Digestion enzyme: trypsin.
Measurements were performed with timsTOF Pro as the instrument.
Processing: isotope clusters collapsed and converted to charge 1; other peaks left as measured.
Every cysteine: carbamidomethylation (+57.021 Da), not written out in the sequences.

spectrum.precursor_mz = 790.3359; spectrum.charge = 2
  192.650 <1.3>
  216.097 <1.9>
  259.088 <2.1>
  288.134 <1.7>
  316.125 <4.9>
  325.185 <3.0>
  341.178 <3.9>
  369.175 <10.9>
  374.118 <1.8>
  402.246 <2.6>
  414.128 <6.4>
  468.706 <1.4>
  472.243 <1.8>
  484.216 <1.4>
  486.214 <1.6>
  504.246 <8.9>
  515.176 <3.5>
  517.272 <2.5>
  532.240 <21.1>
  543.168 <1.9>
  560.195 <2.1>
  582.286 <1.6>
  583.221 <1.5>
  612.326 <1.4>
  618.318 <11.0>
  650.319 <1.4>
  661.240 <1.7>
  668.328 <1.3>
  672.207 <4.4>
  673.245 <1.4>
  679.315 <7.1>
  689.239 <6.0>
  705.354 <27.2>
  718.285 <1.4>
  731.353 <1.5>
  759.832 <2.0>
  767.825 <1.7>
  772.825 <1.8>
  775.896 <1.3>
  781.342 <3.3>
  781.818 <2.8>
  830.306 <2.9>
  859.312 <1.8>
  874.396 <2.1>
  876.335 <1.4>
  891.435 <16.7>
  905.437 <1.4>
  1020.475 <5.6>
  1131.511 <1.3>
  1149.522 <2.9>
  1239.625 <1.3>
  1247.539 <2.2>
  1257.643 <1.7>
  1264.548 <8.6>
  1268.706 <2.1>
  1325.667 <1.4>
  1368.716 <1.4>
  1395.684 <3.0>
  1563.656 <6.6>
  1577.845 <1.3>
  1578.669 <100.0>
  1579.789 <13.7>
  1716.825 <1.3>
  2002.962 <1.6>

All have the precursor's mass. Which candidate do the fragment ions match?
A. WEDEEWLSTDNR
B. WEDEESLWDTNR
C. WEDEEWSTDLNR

Which one? C, WEDEEWSTDLNR. A count of matched b and y ions gives 8 for A, 7 for B and 11 for C.

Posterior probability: 99%
Ion assignments: 402.246 y3, 517.272 y4, 618.318 y5, 705.354 y6, 891.435 y7, 1020.475 y8, 1149.522 y9, 1264.548 y10, 316.125 b2, 560.195 b4, 689.239 b5, 874.396 y7-NH3, 1131.511 y9-H2O, 1247.539 y10-NH3, 288.134 a2, 781.342 parent-H2O^2, 781.818 parent-NH3^2, 374.118 int. EDE